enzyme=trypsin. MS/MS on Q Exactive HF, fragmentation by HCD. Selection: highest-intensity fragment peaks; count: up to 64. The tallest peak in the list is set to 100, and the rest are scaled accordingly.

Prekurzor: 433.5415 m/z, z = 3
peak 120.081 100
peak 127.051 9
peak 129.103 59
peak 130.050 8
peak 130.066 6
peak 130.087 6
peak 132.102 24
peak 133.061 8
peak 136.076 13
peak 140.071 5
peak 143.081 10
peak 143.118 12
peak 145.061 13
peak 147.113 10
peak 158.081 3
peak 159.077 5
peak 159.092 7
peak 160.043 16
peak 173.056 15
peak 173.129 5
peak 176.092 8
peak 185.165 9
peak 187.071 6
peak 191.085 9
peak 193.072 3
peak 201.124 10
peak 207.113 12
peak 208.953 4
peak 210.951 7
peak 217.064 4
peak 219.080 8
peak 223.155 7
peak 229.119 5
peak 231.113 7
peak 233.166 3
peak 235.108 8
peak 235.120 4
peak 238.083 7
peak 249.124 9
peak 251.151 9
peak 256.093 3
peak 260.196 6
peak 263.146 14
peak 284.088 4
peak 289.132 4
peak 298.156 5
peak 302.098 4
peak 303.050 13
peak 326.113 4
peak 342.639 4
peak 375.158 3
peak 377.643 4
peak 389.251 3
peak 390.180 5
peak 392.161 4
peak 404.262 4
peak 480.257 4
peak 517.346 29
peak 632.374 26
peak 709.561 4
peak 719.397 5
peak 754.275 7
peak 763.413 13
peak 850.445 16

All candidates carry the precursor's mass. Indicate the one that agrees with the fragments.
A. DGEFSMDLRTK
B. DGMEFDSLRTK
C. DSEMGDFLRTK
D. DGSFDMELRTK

Best fit: A

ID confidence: very strong, 99%
Annotated peaks:
* 120.081 = immonium F
* 129.103 = y(1)-H2O
* 130.087 = y(1)-NH3
* 145.061 = a(2)
* 147.113 = y(1)
* 173.056 = b(2)
* 284.088 = b(3)-H2O
* 302.098 = b(3)
* 404.262 = y(3)
* 517.346 = y(4)
* 632.374 = y(5)
* 763.413 = y(6)
* 850.445 = y(7)